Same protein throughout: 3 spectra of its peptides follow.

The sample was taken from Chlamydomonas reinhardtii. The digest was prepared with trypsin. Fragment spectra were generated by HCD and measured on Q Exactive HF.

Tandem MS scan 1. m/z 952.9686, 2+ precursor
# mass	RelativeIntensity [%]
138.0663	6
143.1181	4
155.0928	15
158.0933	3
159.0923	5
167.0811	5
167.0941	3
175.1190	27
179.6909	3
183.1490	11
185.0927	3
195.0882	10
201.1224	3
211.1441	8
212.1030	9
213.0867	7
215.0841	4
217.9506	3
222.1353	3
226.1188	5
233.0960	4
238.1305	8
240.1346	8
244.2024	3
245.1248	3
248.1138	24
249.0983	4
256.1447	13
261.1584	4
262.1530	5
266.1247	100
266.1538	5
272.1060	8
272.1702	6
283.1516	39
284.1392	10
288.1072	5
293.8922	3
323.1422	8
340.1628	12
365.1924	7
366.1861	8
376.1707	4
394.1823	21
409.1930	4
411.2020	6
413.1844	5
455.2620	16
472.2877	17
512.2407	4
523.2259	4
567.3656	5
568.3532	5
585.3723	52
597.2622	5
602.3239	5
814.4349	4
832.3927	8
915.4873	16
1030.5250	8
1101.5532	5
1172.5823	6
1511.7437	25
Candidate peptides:
  AGHQPNQAADTGGDIPLSR	confident, 99%
Ion assignments: y1 (175.1190) | y2 (262.1530) | y4 (472.2877) | y5 (585.3723) | y8 (814.4349) | y9 (915.4873) | y10 (1030.5250) | y11 (1101.5532) | y12 (1172.5823) | y15 (1511.7437) | b3 (266.1247) | b4 (394.1823) | y1-NH3 (158.0933) | y2-NH3 (245.1248) | y4-NH3 (455.2620) | y5-H2O (567.3656) | b3-H2O (248.1138) | b4-H2O (376.1707) | a3 (238.1305) | a4 (366.1861) | int GH-CO (167.0941) | int IP-CO (183.1490) | int GH (195.0882) | int LS (201.1224) | int IP (211.1441) | int PN (212.1030) | int QP (226.1188) | int QPN (340.1628) | int PNQA (411.2020) | int PNQAAD (597.2622)

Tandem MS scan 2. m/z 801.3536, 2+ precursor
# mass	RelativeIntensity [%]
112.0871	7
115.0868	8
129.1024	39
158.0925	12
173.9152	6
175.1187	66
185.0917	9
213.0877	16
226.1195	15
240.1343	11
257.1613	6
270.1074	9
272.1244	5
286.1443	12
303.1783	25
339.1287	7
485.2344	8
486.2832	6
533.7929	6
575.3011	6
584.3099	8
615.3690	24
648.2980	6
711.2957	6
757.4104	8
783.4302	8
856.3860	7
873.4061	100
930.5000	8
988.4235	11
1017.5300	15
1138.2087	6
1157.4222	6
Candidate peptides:
  PDGSEKDPQSEEQR	confident, 99%
Ion assignments: y1 (175.1187) | y2 (303.1783) | y5 (648.2980) | y7 (873.4061) | y8 (988.4235) | b2 (213.0877) | b3 (270.1074) | y1-NH3 (158.0925) | y7-NH3 (856.3860) | b4-H2O (339.1287) | b7-H2O (711.2957) | a2 (185.0917) | int PQ (226.1195) | imm. R-NH3 (112.0871)

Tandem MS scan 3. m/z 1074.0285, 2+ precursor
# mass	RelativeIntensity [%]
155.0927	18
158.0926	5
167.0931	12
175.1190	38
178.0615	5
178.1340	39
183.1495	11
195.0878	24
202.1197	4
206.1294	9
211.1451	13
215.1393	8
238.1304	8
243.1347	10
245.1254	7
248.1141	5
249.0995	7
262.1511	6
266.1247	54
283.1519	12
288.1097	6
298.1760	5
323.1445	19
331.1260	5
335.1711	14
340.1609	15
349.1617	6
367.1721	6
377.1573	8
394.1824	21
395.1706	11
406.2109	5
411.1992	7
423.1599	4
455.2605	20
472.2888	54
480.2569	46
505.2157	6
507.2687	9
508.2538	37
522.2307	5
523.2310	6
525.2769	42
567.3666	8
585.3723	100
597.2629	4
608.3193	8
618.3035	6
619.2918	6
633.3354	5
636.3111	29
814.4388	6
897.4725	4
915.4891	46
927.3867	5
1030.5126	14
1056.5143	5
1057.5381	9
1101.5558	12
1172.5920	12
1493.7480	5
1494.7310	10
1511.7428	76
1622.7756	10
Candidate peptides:
  LEAGHQPNQAADTGGDIPLSR	confident, 99%
Ion assignments: y1 (175.1190) | y2 (262.1511) | y4 (472.2888) | y5 (585.3723) | y8 (814.4388) | y9 (915.4891) | y10 (1030.5126) | y11 (1101.5558) | y12 (1172.5920) | y15 (1511.7428) | b2 (243.1347) | b5 (508.2538) | b6 (636.3111) | y1-NH3 (158.0926) | y2-NH3 (245.1254) | y4-NH3 (455.2605) | y5-H2O (567.3666) | y9-H2O (897.4725) | y15-H2O (1493.7480) | y15-NH3 (1494.7310) | y16-NH3 (1622.7756) | b6-H2O (618.3035) | a2 (215.1393) | a5 (480.2569) | a6 (608.3193) | int GH-CO (167.0931) | int IP-CO (183.1495) | int GH (195.0878) | int IP (211.1451) | int HQ-CO (238.1304) | int HQ (266.1247) | int PLS (298.1760) | int GHQ (323.1445) | int DTGG (331.1260) | int QPN (340.1609) | int AGHQ (394.1824) | int EAGH (395.1706) | int PNQA (411.1992) | int PNQAAD (597.2629)

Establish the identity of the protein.
Flagellar associated protein (CHLRE_14g614850v5, A0A2K3CXH6).